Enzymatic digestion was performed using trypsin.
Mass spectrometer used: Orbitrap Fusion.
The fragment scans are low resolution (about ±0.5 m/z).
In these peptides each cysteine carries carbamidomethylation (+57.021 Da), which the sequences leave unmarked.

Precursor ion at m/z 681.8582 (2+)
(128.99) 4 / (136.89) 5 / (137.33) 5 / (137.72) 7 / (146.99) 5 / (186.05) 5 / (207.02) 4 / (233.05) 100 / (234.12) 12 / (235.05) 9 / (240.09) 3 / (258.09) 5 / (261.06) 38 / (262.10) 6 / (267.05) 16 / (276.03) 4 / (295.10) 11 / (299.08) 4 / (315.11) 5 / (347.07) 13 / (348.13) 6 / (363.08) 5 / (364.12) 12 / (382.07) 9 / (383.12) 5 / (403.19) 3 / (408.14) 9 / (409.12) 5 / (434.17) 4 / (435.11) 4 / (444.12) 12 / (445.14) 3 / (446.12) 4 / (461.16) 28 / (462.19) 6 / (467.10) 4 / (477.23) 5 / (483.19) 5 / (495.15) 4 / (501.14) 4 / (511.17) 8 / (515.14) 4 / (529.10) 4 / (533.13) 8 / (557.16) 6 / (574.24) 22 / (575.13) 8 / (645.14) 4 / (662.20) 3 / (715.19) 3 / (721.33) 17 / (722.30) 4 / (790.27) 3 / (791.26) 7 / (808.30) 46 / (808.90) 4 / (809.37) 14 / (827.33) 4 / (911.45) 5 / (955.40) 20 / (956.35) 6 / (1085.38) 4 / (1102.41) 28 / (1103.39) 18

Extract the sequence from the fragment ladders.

The precursor has m/z 681.8582 and charge 2+, which gives a neutral mass of 1361.702 Da.

We read the y series from the C-terminus, starting from water plus a proton (19.018):
y1 146.99: +127.97 = K/Q
y2 276.03: +129.04 = E
y3 347.07: +71.04 = A
y4 461.16: +114.09 = N
y5 574.24: +113.08 = L/I
y6 721.33: +147.09 = F
y7 808.30: +86.97 = S
y8 955.40: +147.10 = F
y9 1102.41: +147.01 = F
Interval from the last y ion to the full peptide (MH+): 260.30 = a gap that could be E + M, or F + L/I, or L/I + M(+15.99), or P + Y

b ladder, starting at 1.007 for a proton, read from the N-terminus:
b2 261.06: +260.05 = a gap that could be E + M, or F + L/I, or L/I + M(+15.99), or P + Y
b3 408.14: +147.08 = F

Result: {260.05}FFSFLNAE(K/Q), incomplete where a mass is shown. Each L may be isoleucine.

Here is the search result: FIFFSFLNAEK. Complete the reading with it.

The gap of 260.05 is FI, calculated 260.152.
Whole peptide: calculated 1361.702 Da, measured 1361.702.

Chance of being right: 0.99
Labelled peaks: 128.99: y1-H2O | 146.99: y1 | 233.05: a2 | 258.09: y2-H2O | 261.06: b2 | 276.03: y2 | 347.07: y3 | 408.14: b3 | 444.12: y4-NH3 | 445.14: y4-NH3 13C | 461.16: y4 | 462.19: y4 13C | 557.16: y5-NH3 | 574.24: y5 | 575.13: y5 13C | 721.33: y6 | 722.30: y6 13C | 790.27: y7-H2O | 791.26: y7-NH3 | 808.30: y7 | 955.40: y8 | 956.35: y8 13C | 1085.38: y9-NH3 | 1102.41: y9 | 1103.39: y9 13C